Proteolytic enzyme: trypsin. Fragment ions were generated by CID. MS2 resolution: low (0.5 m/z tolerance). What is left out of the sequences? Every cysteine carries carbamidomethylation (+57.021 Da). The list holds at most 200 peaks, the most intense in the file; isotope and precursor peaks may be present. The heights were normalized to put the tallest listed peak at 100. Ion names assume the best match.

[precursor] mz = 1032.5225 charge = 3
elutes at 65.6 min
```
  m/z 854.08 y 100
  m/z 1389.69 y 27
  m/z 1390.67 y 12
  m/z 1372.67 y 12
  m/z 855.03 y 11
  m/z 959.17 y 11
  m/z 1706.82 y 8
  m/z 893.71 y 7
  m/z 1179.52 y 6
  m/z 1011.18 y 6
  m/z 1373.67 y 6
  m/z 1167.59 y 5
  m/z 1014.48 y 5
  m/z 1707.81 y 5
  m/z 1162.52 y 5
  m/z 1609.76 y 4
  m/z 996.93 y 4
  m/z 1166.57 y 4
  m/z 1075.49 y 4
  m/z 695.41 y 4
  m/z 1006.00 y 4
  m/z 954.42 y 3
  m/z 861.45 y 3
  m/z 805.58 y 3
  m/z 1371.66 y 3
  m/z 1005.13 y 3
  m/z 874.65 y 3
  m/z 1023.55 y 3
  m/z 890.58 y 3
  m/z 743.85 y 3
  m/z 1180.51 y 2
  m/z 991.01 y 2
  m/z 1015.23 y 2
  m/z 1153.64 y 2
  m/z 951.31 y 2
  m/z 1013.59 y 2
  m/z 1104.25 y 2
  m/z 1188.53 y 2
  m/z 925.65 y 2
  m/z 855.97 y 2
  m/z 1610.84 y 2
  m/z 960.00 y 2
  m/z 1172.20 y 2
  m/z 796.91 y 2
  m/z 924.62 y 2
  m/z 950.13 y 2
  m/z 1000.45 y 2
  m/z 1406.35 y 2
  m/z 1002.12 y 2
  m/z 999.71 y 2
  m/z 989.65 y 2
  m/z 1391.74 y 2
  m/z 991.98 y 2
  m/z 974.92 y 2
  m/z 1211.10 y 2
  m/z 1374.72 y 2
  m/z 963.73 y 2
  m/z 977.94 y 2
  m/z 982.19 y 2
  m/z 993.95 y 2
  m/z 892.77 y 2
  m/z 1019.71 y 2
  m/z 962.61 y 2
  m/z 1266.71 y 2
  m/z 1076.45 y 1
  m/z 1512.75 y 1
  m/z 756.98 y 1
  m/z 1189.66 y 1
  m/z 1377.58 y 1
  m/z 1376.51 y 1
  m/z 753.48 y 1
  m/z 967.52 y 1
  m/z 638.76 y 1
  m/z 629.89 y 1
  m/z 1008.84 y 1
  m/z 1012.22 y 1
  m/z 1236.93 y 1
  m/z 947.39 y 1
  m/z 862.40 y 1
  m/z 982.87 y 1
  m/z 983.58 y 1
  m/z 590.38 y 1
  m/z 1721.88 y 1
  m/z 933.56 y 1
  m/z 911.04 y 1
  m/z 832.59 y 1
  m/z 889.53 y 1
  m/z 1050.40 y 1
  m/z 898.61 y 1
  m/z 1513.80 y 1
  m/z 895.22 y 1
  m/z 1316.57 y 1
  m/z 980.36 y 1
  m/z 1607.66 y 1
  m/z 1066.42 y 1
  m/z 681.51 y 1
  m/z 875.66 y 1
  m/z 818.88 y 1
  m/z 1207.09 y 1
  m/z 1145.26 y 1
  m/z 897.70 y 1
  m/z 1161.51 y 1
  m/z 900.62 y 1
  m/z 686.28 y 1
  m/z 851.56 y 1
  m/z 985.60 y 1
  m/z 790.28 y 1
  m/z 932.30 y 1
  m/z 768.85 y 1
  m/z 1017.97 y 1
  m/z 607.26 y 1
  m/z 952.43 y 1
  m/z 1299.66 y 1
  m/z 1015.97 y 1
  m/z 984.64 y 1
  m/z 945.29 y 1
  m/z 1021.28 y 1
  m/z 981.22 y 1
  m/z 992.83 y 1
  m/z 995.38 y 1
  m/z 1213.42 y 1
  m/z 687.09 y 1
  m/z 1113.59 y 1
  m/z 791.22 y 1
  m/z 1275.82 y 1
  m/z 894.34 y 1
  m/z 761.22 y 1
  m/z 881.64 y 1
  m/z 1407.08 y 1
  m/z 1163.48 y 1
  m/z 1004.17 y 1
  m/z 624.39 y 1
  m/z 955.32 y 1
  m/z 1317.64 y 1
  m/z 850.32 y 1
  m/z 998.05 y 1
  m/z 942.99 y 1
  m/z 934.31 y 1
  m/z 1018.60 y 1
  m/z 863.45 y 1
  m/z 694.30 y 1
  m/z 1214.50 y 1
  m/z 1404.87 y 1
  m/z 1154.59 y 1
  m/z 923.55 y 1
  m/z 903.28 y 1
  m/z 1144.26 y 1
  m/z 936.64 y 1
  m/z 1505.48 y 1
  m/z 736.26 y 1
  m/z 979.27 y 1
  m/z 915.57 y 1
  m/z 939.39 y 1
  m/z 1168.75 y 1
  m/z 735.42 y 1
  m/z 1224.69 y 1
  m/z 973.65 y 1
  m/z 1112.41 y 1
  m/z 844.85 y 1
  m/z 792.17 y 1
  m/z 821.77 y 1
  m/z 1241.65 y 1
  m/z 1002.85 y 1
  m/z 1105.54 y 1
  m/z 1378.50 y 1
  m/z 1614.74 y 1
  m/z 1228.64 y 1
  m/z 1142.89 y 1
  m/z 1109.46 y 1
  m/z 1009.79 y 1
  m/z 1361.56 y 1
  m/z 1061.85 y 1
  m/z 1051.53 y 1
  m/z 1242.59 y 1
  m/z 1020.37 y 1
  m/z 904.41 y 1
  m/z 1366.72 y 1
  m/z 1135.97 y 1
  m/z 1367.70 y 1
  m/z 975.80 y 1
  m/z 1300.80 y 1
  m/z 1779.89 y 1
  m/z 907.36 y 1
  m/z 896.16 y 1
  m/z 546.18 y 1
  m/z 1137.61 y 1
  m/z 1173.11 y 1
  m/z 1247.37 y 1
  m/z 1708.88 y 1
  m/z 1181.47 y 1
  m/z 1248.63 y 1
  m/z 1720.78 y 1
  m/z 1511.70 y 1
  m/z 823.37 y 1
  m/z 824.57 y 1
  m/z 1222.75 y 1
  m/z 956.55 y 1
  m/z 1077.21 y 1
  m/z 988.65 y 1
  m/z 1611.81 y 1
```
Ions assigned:
1075.49  y(9)+
1188.53  y(10)+ +L
1609.76  y(14)+
805.58  y(14)++
1706.82  y(15)+ +P
854.08  y(15)++
959.17  y(17)++ +PL
1023.55  y(18)++ +E
1172.20  y(21)++ +PEA
1179.52  b(10)+
1389.69  b(12)+ +PL
695.41  b(12)++
743.85  b(13)++ +P
890.58  b(16)++ +PPV
954.42  b(17)++ +Q
1011.18  b(18)++ +L
1104.25  b(20)++ +GE
1153.64  b(21)++ +V
1014.48  y(18)-H2O++
1162.52  b(10)-NH3+
1371.66  b(12)-H2O+
1372.67  b(12)-NH3+
1076.45  y(9)+ 13C
1163.48  b(10)-NH3+ 13C
1180.51  b(10)+ 13C
1189.66  y(10)+ 13C
1373.67  b(12)-NH3+ 13C
1390.67  b(12)+ 13C
1610.84  y(14)+ 13C
1707.81  y(15)+ 13C
Call: QRPLEEPEAEPLPPPVQLGEVDEEELR 99%
Molecular formula: C135H215N35O48; Monoisotopic mass: 3094.5459 Da; Error: -0.1 ppm; Explained intensity: 52%; Cleavages seen: 10 of 26; Observed mass: 3094.546 Da